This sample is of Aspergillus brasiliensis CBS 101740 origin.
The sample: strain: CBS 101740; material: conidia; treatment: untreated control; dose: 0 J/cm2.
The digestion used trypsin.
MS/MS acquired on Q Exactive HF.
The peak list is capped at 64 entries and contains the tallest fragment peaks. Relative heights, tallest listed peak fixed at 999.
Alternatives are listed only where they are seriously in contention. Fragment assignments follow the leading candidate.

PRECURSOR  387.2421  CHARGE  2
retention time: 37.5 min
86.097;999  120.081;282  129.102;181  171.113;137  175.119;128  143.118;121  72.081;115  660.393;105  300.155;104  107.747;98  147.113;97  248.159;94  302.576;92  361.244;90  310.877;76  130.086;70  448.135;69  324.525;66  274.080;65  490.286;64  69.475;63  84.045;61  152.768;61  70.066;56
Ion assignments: 147.113 y1; 248.159 y2; 361.244 y3; 490.286 y4; 660.393 y6; 171.113 b2; 129.102 y1-H2O; 130.086 y1-NH3; 143.118 a2; 300.155 internal GIE; 84.045 Imm-E-H2O; 86.097 Imm-L/I
ID: LGIELTK (prob. 99%)
Modified residues: none
Formula: C35H64N8O11
Calculated mass: 772.4695 Da
Mass error: +0.2 ppm
Explained intensity: 64%
Protein: ribose-phosphate diphosphokinase (ASPBRDRAFT_43843, A0A1L9UH04)
Location: 25-31
Taxon: Aspergillus brasiliensis
Observed mass: 772.470 Da
Residues whose order the peaks leave open: none